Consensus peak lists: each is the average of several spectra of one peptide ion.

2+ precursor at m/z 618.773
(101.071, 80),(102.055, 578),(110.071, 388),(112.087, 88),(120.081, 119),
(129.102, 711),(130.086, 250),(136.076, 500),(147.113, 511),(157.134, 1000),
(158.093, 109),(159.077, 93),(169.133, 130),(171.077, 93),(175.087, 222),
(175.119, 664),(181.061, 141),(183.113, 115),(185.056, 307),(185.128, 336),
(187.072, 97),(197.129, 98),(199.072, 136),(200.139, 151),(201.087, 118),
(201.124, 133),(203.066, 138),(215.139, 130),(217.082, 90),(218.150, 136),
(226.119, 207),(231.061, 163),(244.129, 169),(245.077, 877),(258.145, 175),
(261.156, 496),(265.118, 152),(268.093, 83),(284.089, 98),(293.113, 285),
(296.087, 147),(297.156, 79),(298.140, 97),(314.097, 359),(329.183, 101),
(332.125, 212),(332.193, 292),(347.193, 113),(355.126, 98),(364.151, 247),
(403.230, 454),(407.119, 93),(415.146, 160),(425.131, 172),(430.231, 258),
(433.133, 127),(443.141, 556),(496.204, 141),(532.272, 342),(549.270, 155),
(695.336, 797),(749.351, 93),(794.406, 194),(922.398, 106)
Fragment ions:
- y1 +K, 147.113
- y2 +N, 261.156
- y3 +A, 332.193
- y4 +A, 403.230
- y5 +E, 532.272
- y6 +Y, 695.336
- y7 +V, 794.406
- b2 +Q[Gln->pyro-Glu]S, 199.072
- b3 +D, 314.097
- b4 +E, 443.141
- y1-H2O, 129.102
- y1-NH3, 130.086
- y2-NH3, 244.129
- b2-H2O, 181.061
- b3-H2O, 296.087
- b4-H2O, 425.131
- a2, 171.077
- a4, 415.146
- internal-YEA, 364.151
- imm. E, 102.055
- imm. Y, 136.076
Ranked matches:
1. Q[Gln->pyro-Glu]SDEVYEAANK	0.99
Modified residues: cyclisation to pyroglutamate on Q1 | Elemental formula: C52H77N13O22 | Calculated monoisotopic mass: 1235.5306 Da | Cleavages seen: 9 of 10 | Protein match: D-methionine-binding lipoprotein MetQ (metQ, P28635) | Taxon: Escherichia coli

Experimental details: The sample was sourced from Escherichia coli. For these spectra the fragmentation method was HCD.